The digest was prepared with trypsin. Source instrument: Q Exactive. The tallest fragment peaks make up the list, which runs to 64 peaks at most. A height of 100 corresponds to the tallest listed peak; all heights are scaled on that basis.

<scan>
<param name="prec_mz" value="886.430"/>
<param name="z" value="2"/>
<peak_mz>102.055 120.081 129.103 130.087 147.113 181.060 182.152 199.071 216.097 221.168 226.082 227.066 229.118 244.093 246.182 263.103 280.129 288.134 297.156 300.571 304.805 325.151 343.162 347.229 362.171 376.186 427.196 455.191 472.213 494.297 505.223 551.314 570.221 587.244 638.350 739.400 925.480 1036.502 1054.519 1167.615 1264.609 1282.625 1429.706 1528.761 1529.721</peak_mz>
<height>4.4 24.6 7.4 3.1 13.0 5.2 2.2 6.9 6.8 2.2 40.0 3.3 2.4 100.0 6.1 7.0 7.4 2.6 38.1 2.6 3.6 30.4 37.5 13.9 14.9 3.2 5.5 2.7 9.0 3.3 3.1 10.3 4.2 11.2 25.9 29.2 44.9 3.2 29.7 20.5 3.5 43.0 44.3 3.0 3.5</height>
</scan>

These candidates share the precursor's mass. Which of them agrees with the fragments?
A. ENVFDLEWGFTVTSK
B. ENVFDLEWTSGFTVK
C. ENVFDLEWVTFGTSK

B fits best. Ion types: b and y; matched: 10 for A, 15 for B and 10 for C.

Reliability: 99%
Peaks accounted for:
| m/z | ion |
|---|---|
| 102.055 | a1 |
| 120.081 | Imm-F |
| 129.103 | y1-H2O |
| 130.087 | y1-NH3 |
| 147.113 | y1 |
| 216.097 | a2 |
| 226.082 | b2-H2O |
| 227.066 | b2-NH3 |
| 229.118 | DL internal |
| 244.093 | b2 |
| 246.182 | y2 |
| 263.103 | FD internal |
| 288.134 | WT internal |
| 325.151 | b3-H2O |
| 343.162 | b3 |
| 347.229 | y3 |
| 362.171 | VFD internal |
| 376.186 | FDL internal |
| 494.297 | y4 |
| 551.314 | y5 |
| 587.244 | b5-H2O |
| 638.350 | y6 |
| 739.400 | y7 |
| 925.480 | y8 |
| 1036.502 | y9-H2O |
| 1054.519 | y9 |
| 1167.615 | y10 |
| 1282.625 | y11 |
| 1429.706 | y12 |
| 1528.761 | y13 |